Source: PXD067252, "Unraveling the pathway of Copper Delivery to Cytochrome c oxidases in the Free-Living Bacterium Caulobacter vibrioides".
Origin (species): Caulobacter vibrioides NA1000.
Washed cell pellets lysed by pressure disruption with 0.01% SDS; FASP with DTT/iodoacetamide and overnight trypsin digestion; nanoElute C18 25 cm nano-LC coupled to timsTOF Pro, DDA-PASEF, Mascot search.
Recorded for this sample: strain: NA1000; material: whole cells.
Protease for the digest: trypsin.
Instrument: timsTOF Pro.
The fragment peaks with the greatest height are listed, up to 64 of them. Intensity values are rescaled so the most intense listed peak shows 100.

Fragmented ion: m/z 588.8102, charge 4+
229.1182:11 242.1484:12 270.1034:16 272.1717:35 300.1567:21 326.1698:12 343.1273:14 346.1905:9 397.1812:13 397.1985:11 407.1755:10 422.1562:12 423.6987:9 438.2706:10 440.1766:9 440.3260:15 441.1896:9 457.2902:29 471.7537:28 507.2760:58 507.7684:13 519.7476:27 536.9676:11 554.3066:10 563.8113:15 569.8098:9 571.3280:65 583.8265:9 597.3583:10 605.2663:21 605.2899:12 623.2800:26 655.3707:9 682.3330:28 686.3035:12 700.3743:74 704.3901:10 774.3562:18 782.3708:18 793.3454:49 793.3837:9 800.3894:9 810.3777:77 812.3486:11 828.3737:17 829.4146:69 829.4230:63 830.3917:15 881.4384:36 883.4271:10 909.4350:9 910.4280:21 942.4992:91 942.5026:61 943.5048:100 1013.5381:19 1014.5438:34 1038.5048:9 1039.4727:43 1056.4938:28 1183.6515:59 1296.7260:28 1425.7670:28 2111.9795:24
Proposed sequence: QGGKPGDSTVEIGLAIEENGKPR
Chance of being right: 98%
Modifications: none; Chemical formula: C99H166N30O36; Matched intensity: 61%; Backbone bonds with an ion: 11 of 22; Protein match: PDZ domain trypsin-like serine protease (CCNA_03396, A0A0H3CET4); Protein positions: 515-537; Taxon: Caulobacter vibrioides
Assignments: 229.1182 (int VE); 242.1484 (int GLA); 272.1717 (y2); 300.1567 (int EIG); 457.2902 (y4); 471.7537 (y8 2+); 507.2760 (y9 2+); 519.7476 (b11-H2O 2+); 554.3066 (y5-NH3); 563.8113 (y10 2+); 571.3280 (y5); 605.2899 (b13-NH3 2+); 623.2800 (b7-NH3); 700.3743 (y6); 704.3901 (y13-H2O 2+); 810.3777 (b9-H2O); 829.4146 (y7); 909.4350 (b10-H2O); 910.4280 (b10-NH3); 942.4992 (y8); 943.5048 (y8 13C); 1013.5381 (y9); 1039.4727 (b11-NH3); 1056.4938 (b11); 1183.6515 (y11); 1296.7260 (y12); 1425.7670 (y13)